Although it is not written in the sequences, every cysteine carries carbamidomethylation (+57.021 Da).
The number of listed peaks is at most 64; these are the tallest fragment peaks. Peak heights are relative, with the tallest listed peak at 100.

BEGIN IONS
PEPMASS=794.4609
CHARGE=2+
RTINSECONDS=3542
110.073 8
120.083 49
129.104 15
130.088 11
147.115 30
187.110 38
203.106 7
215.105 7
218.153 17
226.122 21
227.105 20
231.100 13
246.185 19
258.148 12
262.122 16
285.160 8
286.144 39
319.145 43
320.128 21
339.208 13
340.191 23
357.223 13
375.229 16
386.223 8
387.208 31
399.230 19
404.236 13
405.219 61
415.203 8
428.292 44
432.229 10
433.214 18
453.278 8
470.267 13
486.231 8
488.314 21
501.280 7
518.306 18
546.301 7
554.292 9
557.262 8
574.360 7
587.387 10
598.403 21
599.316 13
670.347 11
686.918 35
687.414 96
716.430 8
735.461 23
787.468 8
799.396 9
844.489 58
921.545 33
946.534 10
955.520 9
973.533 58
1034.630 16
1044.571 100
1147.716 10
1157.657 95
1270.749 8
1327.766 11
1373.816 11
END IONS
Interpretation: DVPQ[Deamidated]LIWHGLPLAK
Conf.: 98%
Modifications: deamidation on Q4; Calculated mass: 1586.8821 Da; Precursor mass error: +15.8 ppm; Share of listed intensity explained: 30%; Bond coverage: 9 of 13; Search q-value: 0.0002; Source protein: Pyruvate dehydrogenase E1 component subunit alpha (pdhA, A0A1D2LH44); Residues: 107-120; Neutral mass: 1586.907 Da; Residues the ladder does not order: D1-V2, P3-Q4, G9-L10, P11-L12
Peaks accounted for: immonium H 110.073; y1-18 129.104; y1-17 130.088; y1 147.115; a2 187.110; b2 215.105; y2 218.153; internal PQ[Deamidated]L 340.191; y4 428.292; internal PQ[Deamidated]LI 453.278; b5 554.292; y10^2+ 574.360; y6 598.403; y12^2+ 687.414; y7 735.461; y8 921.545; y9 1034.630; y10 1147.716; y12 1373.816

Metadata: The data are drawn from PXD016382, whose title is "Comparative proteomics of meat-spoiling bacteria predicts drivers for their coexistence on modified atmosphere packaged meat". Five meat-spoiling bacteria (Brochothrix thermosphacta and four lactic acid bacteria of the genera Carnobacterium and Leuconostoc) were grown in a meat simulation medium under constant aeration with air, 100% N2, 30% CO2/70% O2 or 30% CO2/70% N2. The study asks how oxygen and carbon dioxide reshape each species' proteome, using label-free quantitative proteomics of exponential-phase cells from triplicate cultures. Sample details: material: bacterial cells; medium: meat simulation medium; time: exponential growth phase. The digesting enzyme was trypsin. The instrument in this experiment was Q Exactive HF-X; ions were fragmented by HCD.